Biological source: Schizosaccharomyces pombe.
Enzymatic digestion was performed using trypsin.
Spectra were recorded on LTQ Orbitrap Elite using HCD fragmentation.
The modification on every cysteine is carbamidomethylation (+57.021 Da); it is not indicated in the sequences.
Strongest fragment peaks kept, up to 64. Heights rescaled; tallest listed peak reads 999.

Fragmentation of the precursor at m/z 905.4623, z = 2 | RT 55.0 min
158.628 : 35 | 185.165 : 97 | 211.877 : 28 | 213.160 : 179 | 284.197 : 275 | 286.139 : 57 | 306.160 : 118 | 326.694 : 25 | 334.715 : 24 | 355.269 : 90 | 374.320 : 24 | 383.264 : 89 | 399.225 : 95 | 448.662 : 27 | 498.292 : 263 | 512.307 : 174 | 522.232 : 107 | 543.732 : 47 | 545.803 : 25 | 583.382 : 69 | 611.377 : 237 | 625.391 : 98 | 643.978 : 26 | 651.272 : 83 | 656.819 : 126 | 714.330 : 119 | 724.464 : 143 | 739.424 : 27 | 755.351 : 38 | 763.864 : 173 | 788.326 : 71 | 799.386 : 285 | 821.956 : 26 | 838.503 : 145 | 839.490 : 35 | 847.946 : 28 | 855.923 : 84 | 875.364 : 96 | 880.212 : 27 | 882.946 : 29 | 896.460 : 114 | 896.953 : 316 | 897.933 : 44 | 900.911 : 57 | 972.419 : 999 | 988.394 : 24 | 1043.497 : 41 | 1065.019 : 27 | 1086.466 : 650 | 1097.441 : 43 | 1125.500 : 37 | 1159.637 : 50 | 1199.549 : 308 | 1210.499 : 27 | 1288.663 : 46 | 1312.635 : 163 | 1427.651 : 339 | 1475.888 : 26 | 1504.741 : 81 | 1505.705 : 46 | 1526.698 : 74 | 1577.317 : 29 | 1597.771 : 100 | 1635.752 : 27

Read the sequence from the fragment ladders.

The uncharged mass of the precursor at m/z 905.4623 (2+) is 1808.910 Da.

y ions, from the C-terminus, starting at water plus a proton (19.018):
y2 306.160: +287.142 = a mass that would fit M + R, or T + W
y4 522.232: +216.072 = a mass that would fit D + T, or E + S
y5 651.272: +129.040 = E
y6 788.326: +137.054 = H
y7 875.364: +87.038 = S
y8 972.419: +97.055 = P
y9 1086.466: +114.047 = N
y10 1199.549: +113.083 = L/I
y11 1312.635: +113.086 = L/I
y12 1427.651: +115.016 = D
y14 1597.771: +170.120 = a mass that would fit A + V, or G + L/I
Subtract the last y ion from the whole peptide (MH+): 212.15 = a mass that would fit L/I + V

Here is the b series, read from the N-terminus and starting from a proton (1.007):
b2 213.160: +212.153 = a mass that would fit L/I + V
b3 284.197: +71.037 = A
b4 383.264: +99.067 = V
b5 498.292: +115.028 = D
b6 611.377: +113.085 = L/I
b7 724.464: +113.087 = L/I
b8 838.503: +114.039 = N
b ion 1159.637: +321.134 = an unresolved gap
b ion 1504.741: +345.104 = an unresolved gap
Beyond the last b ion, up to the whole peptide (MH+, less water): 287.17 = an unresolved gap

What the steps support is [212.153 Da]AVDLLNPSHE[216.072 Da][287.142 Da]; they leave the rest open. Any L could be I.

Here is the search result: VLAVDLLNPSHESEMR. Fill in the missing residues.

Gap 212.153 -> VL (212.152)
Gap 216.072 -> SE (216.075)
Gap 287.142 -> MR (287.142)
Calculated mass 1808.909 Da; observed 1808.910 Da.

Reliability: 0.99
Peak assignments:
mz,ion
306.160,y2 +MR
522.232,y4 +SE
651.272,y5 +E
788.326,y6 +H
875.364,y7 +S
972.419,y8 +P
1086.466,y9 +N
543.732,y9 2+
1199.549,y10 +L
1312.635,y11 +L
656.819,y11 2+
1427.651,y12 +D
714.330,y12 2+
1526.698,y13 +V
763.864,y13 2+
1597.771,y14 +A
799.386,y14 2+
855.923,y15 2+ +L
213.160,b2 +VL
284.197,b3 +A
383.264,b4 +V
498.292,b5 +D
611.377,b6 +L
724.464,b7 +L
838.503,b8 +N
1159.637,b11 +PSH
1504.741,b14 +ESE
755.351,y13-NH3 2+
185.165,a2
355.269,a4
583.382,a6
896.460,prec-H2O 2+
896.953,prec-NH3 2+
286.139,int(AVD)
399.225,int(LAVD)